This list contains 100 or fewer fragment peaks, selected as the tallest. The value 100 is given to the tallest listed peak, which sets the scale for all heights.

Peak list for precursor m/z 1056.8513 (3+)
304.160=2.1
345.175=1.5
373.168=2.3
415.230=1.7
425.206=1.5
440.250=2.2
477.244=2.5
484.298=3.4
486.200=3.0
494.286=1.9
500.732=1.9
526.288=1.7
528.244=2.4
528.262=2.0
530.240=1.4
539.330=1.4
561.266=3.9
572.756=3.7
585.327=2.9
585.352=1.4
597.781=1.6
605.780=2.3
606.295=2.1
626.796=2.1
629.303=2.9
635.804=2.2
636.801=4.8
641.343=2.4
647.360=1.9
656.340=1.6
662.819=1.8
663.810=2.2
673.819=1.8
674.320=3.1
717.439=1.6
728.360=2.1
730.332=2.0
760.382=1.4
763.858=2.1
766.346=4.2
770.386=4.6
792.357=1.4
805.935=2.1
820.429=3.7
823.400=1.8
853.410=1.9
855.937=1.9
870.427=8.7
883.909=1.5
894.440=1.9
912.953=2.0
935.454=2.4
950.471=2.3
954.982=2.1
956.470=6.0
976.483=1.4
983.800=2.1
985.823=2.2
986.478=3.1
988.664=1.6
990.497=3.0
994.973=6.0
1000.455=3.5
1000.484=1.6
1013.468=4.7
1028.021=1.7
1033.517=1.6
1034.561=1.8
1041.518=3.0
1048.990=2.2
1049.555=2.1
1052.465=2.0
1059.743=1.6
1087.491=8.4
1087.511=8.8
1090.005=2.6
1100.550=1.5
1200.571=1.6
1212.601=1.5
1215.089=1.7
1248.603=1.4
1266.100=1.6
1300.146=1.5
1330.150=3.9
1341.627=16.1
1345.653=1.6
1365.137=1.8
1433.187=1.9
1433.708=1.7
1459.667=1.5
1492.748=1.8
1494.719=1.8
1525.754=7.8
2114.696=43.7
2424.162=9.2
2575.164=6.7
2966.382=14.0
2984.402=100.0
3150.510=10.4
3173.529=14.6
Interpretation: LAPGTAYAHIAMEQAIADSGLSETELSHER
Confidence in the match: 50%
Lower-ranked matches: LAPGTAYAHIAMEQAIADSGLSETEISHER - 50%
I/L variants: identical fragment masses.
Measured neutral mass: 3167.532 Da
Marked peaks (first sequence): 304.16 y2, 345.18 internal-SGLS, 440.25 b5, 500.73 y8^2+, 528.24 y4, 561.27 internal-PGTAYA, 629.30 y11^2+, 641.34 y5, 656.34 b7-18, 663.81 y12-18^2+, 730.33 y13^2+, 770.39 y6, 853.41 y7-18, 912.95 b18^2+, 956.47 b19^2+, 976.48 b20-17^2+, 986.48 y18^2+, 1000.48 y8, 1041.52 b21^2+, 1087.51 y9, 1200.57 y10, 1212.60 y22^2+, 1365.14 y25^2+, 1433.19 b28^2+, 1459.67 y13, 1525.75 b15, 2424.16 y22, 2966.38 y28-18, 2984.40 y28

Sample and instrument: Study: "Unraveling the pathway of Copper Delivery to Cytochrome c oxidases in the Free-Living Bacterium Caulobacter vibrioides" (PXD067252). The sample is from Caulobacter vibrioides NA1000. The sample: strain: NA1000; material: whole cells. Peptides were generated by digestion with trypsin. Mass spectrometer used: timsTOF Pro.